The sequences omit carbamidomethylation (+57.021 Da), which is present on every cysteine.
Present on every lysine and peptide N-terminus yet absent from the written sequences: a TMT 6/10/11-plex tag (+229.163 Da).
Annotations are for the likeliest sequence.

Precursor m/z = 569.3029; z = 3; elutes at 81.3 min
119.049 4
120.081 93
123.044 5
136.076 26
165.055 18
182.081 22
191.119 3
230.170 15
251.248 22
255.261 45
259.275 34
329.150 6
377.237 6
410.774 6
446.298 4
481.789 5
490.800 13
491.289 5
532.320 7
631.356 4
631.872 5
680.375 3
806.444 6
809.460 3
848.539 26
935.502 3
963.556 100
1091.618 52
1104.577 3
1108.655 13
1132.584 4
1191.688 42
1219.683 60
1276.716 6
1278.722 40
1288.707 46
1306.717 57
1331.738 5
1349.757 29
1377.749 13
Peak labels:
y1 182.081
y2 329.150
b1 377.237
b3 848.539
b4 963.556
b5 1091.618
b6 1219.683
b7 1306.717
b8 1377.749
b7-H2O 1288.707
b8-H2O^2+ 680.375
a6 1191.688
a7 1278.722
a8 1349.757
imm. F 120.081
imm. Y 136.076
tag ion 230.170
First choice: FNKDQQSAFY
P(correct): 99%
Not ruled out: none found
Formula: C73[13C]8H118N16[15N]2O22 | Monoisotopic mass: 1704.8877 Da | Precursor error: -0.5 ppm | Bonds covered: 8 of 9 | From protein: Immunoglobulin G-binding protein A (spa, P38507) | Protein positions: 100-109 | Taxon: Staphylococcus aureus | Precursor neutral mass: 1704.887 Da | Termini: one end was not made by the enzyme | Residues the ladder does not order: N2-K3

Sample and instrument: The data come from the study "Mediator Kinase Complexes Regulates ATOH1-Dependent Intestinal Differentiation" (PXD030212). Sampled organism(s): Mus musculus. Conditions of this sample: material: small intestinal organoids. The protease here was trypsin. The spectra were recorded on Orbitrap Exploris 480.